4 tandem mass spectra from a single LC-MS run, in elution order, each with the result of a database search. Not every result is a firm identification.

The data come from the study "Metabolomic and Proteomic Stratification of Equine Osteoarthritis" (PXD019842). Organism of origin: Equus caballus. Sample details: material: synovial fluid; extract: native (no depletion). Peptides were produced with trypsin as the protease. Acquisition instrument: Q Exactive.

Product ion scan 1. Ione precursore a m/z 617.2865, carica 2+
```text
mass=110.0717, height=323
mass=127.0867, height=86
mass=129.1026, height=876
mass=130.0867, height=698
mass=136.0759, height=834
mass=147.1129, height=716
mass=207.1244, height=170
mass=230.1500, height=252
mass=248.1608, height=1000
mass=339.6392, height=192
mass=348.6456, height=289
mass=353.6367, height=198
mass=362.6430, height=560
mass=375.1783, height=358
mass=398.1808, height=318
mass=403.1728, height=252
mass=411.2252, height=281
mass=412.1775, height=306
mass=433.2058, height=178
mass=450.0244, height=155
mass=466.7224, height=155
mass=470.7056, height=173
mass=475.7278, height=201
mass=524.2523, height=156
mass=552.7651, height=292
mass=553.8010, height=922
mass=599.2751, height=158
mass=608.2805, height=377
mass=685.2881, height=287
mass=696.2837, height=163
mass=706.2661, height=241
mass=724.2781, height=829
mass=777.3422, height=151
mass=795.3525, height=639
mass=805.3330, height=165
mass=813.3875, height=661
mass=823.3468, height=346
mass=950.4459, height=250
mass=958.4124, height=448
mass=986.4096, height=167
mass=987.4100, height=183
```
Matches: unidentified
Precursor neutral mass: 1232.558 Da

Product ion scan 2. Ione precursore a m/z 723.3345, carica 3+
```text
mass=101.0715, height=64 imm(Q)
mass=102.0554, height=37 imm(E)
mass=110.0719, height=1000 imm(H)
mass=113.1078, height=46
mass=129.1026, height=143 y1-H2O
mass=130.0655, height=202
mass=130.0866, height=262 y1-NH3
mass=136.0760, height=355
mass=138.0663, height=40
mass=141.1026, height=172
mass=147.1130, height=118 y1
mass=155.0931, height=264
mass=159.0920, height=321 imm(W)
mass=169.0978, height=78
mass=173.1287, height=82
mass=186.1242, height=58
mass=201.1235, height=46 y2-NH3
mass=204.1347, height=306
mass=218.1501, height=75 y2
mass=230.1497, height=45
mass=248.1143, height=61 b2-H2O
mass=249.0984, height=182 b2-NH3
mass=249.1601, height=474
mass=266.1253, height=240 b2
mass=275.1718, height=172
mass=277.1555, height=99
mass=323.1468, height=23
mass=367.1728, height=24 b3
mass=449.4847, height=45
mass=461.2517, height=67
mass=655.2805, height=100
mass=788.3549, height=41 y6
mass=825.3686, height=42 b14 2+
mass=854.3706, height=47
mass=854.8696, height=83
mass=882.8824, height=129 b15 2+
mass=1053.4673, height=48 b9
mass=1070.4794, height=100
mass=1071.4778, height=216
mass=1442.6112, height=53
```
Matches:
1. HQTVEQNTDGRNPD(cam)DWAK (prob. 30%)
2. none of these (prob. 70%)
Precursor neutral mass: 2166.982 Da

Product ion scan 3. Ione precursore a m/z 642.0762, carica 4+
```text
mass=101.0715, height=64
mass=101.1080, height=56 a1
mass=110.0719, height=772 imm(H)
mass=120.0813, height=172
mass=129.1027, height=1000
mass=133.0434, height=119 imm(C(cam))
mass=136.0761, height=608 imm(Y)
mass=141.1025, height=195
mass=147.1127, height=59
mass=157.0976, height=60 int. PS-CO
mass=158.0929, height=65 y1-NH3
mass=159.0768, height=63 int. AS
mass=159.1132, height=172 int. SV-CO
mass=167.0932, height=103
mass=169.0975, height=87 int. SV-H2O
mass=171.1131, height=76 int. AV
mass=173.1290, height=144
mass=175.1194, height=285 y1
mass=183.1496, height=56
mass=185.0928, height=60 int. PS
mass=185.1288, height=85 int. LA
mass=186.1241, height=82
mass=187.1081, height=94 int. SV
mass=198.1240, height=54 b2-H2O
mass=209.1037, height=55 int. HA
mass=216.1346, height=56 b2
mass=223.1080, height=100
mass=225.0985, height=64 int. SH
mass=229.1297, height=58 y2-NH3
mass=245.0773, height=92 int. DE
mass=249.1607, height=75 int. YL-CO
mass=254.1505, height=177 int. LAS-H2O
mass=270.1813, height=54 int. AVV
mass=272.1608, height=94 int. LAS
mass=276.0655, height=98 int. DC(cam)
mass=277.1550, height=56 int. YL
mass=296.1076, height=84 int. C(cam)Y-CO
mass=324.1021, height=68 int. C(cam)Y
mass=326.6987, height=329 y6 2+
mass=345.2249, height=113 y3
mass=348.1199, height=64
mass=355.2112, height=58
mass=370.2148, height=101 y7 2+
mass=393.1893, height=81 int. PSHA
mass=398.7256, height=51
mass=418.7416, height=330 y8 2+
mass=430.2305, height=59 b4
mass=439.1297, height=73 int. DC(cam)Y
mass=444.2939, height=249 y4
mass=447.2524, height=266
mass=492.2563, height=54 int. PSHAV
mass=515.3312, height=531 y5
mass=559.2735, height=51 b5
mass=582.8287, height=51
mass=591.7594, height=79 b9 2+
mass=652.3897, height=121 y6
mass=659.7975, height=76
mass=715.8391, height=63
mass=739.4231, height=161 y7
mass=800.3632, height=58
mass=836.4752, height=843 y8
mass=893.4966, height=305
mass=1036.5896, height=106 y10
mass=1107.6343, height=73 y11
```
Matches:
1. KSVDEYK(cam)DC(cam)YLASIPSHAVVAR (prob. 45%)
2. KSVDEYKD(cam)C(cam)YLASIPSHAVVAR (prob. 25%)
3. none of these (prob. 30%)
Precursor neutral mass: 2564.276 Da

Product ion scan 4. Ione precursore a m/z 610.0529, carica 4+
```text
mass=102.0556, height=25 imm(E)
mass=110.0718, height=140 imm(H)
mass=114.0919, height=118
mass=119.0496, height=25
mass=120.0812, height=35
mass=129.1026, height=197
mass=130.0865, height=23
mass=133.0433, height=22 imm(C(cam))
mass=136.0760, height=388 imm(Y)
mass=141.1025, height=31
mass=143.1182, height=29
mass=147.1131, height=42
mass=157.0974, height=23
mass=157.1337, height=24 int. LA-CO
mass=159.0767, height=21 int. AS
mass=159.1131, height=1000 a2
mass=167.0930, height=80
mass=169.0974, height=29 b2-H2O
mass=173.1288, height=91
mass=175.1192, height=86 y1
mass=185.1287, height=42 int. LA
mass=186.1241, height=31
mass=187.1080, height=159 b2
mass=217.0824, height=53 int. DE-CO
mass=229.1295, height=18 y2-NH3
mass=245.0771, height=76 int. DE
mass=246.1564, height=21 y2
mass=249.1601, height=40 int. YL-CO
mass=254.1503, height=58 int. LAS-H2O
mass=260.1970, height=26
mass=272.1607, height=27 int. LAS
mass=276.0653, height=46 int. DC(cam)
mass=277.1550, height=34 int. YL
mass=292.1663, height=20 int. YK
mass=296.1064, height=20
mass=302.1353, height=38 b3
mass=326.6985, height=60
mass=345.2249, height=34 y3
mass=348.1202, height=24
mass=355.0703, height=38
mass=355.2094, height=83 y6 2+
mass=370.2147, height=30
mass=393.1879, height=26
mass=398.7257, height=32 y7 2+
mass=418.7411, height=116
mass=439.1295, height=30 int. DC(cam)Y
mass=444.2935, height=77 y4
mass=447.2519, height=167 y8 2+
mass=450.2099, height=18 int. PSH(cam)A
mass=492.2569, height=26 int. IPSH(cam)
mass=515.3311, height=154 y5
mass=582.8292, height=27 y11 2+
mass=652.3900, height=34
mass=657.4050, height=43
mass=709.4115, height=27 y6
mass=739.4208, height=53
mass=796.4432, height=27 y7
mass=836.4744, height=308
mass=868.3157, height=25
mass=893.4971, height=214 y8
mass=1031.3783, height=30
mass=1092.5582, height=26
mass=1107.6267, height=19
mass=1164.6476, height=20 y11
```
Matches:
1. SVDEYKDC(cam)YLASIPSH(cam)AVVAR (prob. 65%)
2. none of these (prob. 35%)
Precursor neutral mass: 2436.182 Da